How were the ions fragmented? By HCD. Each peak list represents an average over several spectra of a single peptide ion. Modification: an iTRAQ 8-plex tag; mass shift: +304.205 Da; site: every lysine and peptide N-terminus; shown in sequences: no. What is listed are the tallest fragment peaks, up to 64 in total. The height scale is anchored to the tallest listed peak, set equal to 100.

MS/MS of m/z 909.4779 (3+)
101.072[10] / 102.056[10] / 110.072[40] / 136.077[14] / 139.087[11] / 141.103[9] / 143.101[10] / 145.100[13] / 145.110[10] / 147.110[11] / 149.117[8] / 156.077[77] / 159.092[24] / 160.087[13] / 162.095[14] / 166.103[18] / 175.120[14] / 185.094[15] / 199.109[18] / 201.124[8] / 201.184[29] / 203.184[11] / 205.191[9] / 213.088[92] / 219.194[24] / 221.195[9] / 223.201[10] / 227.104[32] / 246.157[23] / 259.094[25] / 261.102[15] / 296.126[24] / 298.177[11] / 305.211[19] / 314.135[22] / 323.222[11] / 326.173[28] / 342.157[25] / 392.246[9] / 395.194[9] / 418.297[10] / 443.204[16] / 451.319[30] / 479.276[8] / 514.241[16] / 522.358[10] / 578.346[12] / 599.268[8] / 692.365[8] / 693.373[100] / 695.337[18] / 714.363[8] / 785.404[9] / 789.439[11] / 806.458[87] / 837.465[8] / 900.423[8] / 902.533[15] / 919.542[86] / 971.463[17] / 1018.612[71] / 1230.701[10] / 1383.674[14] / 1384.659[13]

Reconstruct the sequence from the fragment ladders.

Precursor record: m/z 909.4779 | charge 3+ | neutral mass 2725.412 Da.

The y series is read from the C-terminus and starts from water plus a proton (19.018):
y1 156.077: +137.059 = H
y2 342.157: +186.080 = W
y3 443.204: +101.047 = T
y4 514.241: +71.037 = A
y6 714.363: +200.122 = perhaps L/I + S, or T + V (order unknown)
y7 785.404: +71.041 = A
y8 900.423: +115.019 = D
y9 971.463: +71.040 = A
y? 1383.674: +412.211 = a gap that this step does not resolve
From the final y ion to the whole peptide (MH+): 1342.75 = a gap that this step does not resolve

Take a proton (1.007) as the start and read the b series from the N-terminus:
b1 392.246: +391.239 = S with the terminal +304.21
b2 479.276: +87.030 = S
b3 578.346: +99.070 = V
b4 693.373: +115.027 = D
b5 806.458: +113.085 = L/I
b6 919.542: +113.084 = L/I
b7 1018.612: +99.070 = V
b9 1230.701: +212.089 = perhaps D + P (order unknown)

Joining the ladders at b 1230.701 and y 1383.674: 113.05 = L/I

Partial sequence: SSVDLLV[gap 212.089]L[gap 412.211]ADA[gap 200.122]ATWH. Mass does not tell L from I, so L stands for either.

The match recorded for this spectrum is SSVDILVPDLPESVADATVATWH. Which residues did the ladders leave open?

PD weighs 212.080, for the gap of 212.089.
PESV weighs 412.196, for the gap of 412.211.
TV weighs 200.116, for the gap of 200.122.
Whole peptide: calculated 2725.412 Da, measured 2725.412.

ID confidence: 99%
Explained peaks:
102.056	imm. E
110.072	imm. H
156.077	y1
159.092	imm. W
185.094	internal-PD-CO
199.109	internal-PE-CO
201.124	internal-TV
213.088	internal-PD
227.104	internal-PE
296.126	internal-PES-H2O
305.211	intact tag
314.135	internal-PES
326.173	internal-PDL
342.157	y2
392.246	b1
443.204	y3
479.276	b2
514.241	y4
578.346	b3
599.268	internal-PESVAD
693.373	b4
714.363	y6
785.404	y7
806.458	b5
900.423	y8
919.542	b6
971.463	y9
1018.612	b7
1230.701	b9
1383.674	y13
1384.659	y13 isotope